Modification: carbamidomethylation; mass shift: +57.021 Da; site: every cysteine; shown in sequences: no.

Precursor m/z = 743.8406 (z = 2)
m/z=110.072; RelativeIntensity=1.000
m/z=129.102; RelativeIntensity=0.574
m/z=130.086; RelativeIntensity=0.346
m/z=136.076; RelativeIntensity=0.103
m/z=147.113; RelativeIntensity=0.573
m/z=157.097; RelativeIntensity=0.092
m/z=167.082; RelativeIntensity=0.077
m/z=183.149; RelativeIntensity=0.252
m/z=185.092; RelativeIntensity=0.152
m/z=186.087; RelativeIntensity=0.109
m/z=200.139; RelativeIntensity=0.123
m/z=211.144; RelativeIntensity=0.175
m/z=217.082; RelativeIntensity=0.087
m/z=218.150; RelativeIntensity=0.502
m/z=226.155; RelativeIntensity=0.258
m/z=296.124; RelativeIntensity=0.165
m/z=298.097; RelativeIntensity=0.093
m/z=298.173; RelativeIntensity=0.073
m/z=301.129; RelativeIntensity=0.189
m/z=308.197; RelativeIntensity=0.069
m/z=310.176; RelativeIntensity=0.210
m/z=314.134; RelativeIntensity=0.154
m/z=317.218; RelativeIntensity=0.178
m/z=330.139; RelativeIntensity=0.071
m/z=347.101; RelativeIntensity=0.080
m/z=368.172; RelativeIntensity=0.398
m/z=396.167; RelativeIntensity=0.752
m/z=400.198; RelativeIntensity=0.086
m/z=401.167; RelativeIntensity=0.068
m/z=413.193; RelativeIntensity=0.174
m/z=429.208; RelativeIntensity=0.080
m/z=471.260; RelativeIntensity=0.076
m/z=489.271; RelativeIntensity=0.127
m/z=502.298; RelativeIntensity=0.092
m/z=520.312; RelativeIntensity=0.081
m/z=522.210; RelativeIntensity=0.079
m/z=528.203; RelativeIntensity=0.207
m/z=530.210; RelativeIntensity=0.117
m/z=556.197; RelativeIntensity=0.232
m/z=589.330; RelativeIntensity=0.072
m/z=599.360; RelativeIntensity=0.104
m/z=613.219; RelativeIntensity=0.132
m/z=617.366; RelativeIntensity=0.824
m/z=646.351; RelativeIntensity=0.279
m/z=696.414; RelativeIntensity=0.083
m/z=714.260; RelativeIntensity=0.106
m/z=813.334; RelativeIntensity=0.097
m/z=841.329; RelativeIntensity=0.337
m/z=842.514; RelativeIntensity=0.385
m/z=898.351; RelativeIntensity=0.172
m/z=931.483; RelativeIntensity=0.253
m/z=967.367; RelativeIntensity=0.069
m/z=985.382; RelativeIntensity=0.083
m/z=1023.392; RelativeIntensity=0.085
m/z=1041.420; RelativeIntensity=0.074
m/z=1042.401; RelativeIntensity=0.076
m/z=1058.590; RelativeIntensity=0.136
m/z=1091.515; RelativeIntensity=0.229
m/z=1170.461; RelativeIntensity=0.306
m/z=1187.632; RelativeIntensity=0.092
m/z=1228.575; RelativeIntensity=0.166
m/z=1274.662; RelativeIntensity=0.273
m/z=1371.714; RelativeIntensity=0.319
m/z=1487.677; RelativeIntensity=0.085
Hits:
* [-17.0265]-QFHCGEVGSGQVAK, 0.99
PTMs: cyclisation to pyroglutamate on the N-terminus; Monoisotopic mass: 1485.6671 Da; Bond coverage: 11 of 13; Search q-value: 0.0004
Interpreted peaks:
147.113  y1
218.150  y2
317.218  y3
502.298  y5
589.330  y6
646.351  y7
931.483  y10
1091.515  y11
1228.575  y12
396.167  b3
556.197  b4
613.219  b5
841.329  b7
898.351  b8
985.382  b9
1042.401  b10
1170.461  b11
129.102  y1-18
130.086  y1-17
200.139  y2-18
967.367  b9-18
368.172  a3
528.203  a4
813.334  a7
157.097  int. VG
186.087  int. GQ
298.097  int. HC
330.139  int. GSGQ
347.101  int. CGE
110.072  Imm-H

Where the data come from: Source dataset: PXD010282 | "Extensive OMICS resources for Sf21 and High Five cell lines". Species listed for the study: Spodoptera frugiperda and Trichoplusia ni. Conditions of this sample: strain: Sf21; material: cells; extract: tryptic peptides, high pH reversed-phase prefractionated; method: MaxQuant Andromeda peak list, HCD FTMS. Peptides were produced with trypsin as the protease. Fragment m/z values are singly charged equivalents where a charge could be assigned, and as recorded otherwise.